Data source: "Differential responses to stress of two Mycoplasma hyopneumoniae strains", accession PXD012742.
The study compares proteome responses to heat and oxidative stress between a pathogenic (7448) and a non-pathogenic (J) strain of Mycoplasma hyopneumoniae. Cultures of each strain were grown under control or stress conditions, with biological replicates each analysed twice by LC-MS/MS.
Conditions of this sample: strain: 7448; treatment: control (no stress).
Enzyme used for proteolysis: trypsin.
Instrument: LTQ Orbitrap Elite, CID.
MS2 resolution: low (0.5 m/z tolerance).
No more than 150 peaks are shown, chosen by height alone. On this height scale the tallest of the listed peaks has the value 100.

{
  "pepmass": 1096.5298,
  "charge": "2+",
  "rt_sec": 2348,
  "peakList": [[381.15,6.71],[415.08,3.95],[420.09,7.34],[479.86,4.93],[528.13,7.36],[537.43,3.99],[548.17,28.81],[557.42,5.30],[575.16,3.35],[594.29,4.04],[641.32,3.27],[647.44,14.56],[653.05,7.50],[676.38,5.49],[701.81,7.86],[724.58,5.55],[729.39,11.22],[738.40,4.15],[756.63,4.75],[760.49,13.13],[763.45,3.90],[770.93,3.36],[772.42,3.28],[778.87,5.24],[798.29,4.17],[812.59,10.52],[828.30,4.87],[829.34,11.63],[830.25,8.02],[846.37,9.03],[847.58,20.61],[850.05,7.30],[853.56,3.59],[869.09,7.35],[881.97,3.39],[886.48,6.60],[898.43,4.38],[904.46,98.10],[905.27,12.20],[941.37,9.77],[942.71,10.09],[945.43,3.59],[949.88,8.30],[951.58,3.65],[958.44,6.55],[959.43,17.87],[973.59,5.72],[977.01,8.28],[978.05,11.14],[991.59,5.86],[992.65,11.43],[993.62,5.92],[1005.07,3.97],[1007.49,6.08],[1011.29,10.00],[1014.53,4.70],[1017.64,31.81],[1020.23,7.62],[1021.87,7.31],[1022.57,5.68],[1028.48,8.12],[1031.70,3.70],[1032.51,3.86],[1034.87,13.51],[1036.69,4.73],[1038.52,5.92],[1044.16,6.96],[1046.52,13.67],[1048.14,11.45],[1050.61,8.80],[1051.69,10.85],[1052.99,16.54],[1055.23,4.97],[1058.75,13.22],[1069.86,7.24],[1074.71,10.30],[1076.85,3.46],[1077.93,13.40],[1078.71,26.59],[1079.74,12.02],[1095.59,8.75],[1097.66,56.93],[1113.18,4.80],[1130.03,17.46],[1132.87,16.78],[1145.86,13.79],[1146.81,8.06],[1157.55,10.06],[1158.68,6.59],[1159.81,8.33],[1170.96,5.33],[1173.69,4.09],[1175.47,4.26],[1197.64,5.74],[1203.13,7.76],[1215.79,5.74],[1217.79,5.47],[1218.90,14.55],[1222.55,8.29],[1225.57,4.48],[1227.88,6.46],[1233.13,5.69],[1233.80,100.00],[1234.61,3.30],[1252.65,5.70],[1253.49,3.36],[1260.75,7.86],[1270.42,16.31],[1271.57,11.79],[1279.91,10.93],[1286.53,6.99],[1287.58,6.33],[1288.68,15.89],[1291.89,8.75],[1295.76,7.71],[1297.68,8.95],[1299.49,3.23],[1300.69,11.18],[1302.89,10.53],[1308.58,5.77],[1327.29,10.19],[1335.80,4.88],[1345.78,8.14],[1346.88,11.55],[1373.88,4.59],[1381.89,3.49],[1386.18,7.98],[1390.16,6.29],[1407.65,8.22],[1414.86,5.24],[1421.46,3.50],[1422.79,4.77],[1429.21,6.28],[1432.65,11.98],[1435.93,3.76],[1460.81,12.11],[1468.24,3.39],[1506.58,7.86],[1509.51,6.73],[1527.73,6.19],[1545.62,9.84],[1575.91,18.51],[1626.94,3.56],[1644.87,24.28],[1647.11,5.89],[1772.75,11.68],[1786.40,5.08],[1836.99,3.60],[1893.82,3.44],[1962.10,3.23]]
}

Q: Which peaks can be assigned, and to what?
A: {"647.44": "y(7)", "760.49": "y(8)", "828.30": "b(8)-H2O", "829.34": "b(8)-NH3", "830.25": "b(8)-NH3 M+1", "846.37": "b(8)", "847.58": "y(9)", "904.46": "y(10)", "905.27": "y(10) M+1", "941.37": "b(9)-H2O", "959.43": "b(9)", "1017.64": "y(11)", "1028.48": "b(10)-H2O", "1046.52": "b(10)", "1157.55": "b(11)-H2O", "1175.47": "b(11)", "1215.79": "y(13)-H2O", "1233.80": "y(13)", "1234.61": "y(13) M+1", "1288.68": "b(12)", "1345.78": "b(13)", "1346.88": "y(14)", "1432.65": "b(14)", "1460.81": "y(15)", "1527.73": "b(15)-H2O", "1575.91": "y(16)", "1644.87": "b(16)", "1962.10": "y(20)"}

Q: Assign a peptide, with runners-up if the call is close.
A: TEDAEADNISEIGSIVGATGSR
ID confidence: 0.99

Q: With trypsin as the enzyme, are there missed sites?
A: None.

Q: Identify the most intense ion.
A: mz=1233.80; ion=y(13); description=the last 13 residues (SEIGSIVGATGSR), charge 1+

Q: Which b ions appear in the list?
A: b8, b9, b10, b11, b12, b13, b14 and b16.

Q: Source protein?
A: Transcription termination/antitermination protein NusA (nusA, Q4A7E0, Mesomycoplasma hyopneumoniae), residues 268 to 289.